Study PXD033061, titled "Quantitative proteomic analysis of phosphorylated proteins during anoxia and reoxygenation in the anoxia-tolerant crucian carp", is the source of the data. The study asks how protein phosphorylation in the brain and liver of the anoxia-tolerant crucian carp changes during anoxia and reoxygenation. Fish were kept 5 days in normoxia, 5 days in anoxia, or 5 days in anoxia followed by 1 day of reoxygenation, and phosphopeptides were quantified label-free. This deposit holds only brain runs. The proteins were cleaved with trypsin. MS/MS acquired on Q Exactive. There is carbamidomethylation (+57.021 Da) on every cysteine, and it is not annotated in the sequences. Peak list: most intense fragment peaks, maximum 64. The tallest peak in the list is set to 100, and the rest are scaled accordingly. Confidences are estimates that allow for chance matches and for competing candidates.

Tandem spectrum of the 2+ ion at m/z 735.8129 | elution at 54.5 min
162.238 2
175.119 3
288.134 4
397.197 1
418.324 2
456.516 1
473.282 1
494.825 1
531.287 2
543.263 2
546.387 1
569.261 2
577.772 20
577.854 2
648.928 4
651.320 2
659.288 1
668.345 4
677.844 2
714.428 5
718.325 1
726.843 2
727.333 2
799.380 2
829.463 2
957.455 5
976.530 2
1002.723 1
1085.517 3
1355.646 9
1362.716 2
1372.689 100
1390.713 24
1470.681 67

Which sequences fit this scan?
- AFS[Phospho]QSAMHNLER (high)

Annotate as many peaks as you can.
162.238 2 ?
175.119 3 y1+
288.134 4 b3-H3PO4+
397.197 1 ?
418.324 2 ?
456.516 1 ?
473.282 1 ?
494.825 1 ?
531.287 2 y4+
543.263 2 y9++
546.387 1 ?
569.261 2 ?
577.772 20 y10-H3PO4++
577.854 2 ?
648.928 4 ?
651.320 2 y5-NH3+
659.288 1 ?
668.345 4 y5+
677.844 2 ?
714.428 5 ?
718.325 1 ?
726.843 2 ?
727.333 2 ?
799.380 2 y6+
829.463 2 ?
957.455 5 y8+
976.530 2 ?
1002.723 1 ?
1085.517 3 y9+
1355.646 9 ?
1362.716 2 ?
1372.689 100 ?
1390.713 24 ?
1470.681 67 ?

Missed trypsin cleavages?
None.

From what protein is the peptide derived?
Protein capicua homolog (LOC113116406, A0A6P6R3K2, Carassius auratus), residues 1531 to 1542 (other genes whose proteins hold it: 1).